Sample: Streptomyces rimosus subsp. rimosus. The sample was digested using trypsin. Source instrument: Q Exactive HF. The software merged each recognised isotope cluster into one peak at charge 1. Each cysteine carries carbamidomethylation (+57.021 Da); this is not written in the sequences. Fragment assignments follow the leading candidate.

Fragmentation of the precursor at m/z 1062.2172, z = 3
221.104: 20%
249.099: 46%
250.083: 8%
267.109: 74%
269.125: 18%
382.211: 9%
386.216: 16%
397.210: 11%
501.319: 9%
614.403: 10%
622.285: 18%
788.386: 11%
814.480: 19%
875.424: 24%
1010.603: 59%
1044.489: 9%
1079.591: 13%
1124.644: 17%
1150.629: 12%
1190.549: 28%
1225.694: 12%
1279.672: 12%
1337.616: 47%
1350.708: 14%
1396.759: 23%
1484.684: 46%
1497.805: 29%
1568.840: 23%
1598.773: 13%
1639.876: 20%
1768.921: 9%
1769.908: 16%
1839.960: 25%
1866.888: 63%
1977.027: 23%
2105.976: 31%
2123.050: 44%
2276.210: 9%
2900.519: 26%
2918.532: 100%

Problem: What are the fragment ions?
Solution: 501.319 is y5, 614.403 is y6 +I, 814.480 is y8 +AE, 1010.603 is y10 +PV, 1124.644 is y11 +N, 1225.694 is y12 +T, 1396.759 is y14 +GN, 1497.805 is y15 +T, 1568.840 is y16 +A, 1639.876 is y17 +A, 1768.921 is y18 +E, 1839.960 is y19 +A, 1977.027 is y20 +H, 2276.210 is y23 +SLV, 2918.532 is y29, 267.109 is b2 +EH, 2900.519 is y29-H2O, 249.099 is b2-H2O, 382.211 is int NPVA, 397.210 is int PAID

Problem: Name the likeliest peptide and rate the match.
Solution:
  EHPAIDFVSLVHAEAATGNTNPVAEIGAVVR, probability 0.99

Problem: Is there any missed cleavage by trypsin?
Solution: Zero missed sites.

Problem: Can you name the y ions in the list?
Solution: y5, y6, y8, y10, y11, y12, y14, y15, y16, y17, y18, y19, y20, y23 and y29.